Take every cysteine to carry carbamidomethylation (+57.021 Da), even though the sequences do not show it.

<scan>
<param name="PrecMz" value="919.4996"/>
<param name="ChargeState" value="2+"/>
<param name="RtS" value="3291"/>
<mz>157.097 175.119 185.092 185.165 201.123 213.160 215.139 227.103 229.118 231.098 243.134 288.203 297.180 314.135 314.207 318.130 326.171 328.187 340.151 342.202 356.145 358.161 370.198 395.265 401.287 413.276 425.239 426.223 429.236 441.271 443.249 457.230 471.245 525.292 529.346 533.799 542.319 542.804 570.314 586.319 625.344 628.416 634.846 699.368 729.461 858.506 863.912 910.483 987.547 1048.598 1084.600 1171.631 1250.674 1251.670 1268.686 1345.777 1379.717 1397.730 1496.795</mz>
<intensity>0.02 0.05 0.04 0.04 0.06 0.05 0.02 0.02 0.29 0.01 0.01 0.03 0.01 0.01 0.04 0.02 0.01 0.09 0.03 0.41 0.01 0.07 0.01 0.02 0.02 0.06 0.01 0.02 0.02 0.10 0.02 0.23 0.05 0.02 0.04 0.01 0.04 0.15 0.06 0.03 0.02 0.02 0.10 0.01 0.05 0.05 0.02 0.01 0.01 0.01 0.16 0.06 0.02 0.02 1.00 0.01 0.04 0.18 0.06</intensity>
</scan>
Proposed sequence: IDIVEPSPEETVQIIR
Estimated probability: 99%
Mods: none
Calculated mass: 1836.9833 Da
Intensity explained: 90%
Bonds covered: 14 of 15
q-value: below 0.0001
Protein match: ATP-dependent Clp protease ATP-binding subunit ClpA (clpA, A0A6L9JI04)
Organism: Photorhabdus laumondii
Observed mass: 1836.985 Da
Interpreted peaks: 157.097 internal PS-CO, 175.119 y_1, 185.092 internal PS, 185.165 internal IV-CO, 201.123 a_2, 213.160 internal IV, 227.103 internal EP, 229.118 b_2, 231.098 internal ET, 288.203 y_2, 314.135 internal EPS, 314.207 a_3, 326.171 internal VEP, 328.187 internal DIV, 342.202 b_3, 356.145 internal PEE, 401.287 y_3, 413.276 a_4, 441.271 b_4, 457.230 internal DIVE, 529.346 y_4, 533.799 y_9-H2O++, 542.319 a_5, 542.804 y_9++, 570.314 b_5, 586.319 y_10++, 628.416 y_5, 634.846 y_11++, 699.368 y_12++, 729.461 y_6, 858.506 y_7, 987.547 y_8, 1084.600 y_9, 1171.631 y_10, 1250.674 y_11-H2O, 1251.670 y_11-NH3, 1268.686 y_11, 1379.717 y_12-H2O, 1397.730 y_12, 1496.795 y_13

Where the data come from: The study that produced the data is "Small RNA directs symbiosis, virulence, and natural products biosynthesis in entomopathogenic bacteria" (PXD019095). The sample under study is from Photorhabdus laumondii. Digestion enzyme: trypsin. MS instrument: Q Exactive.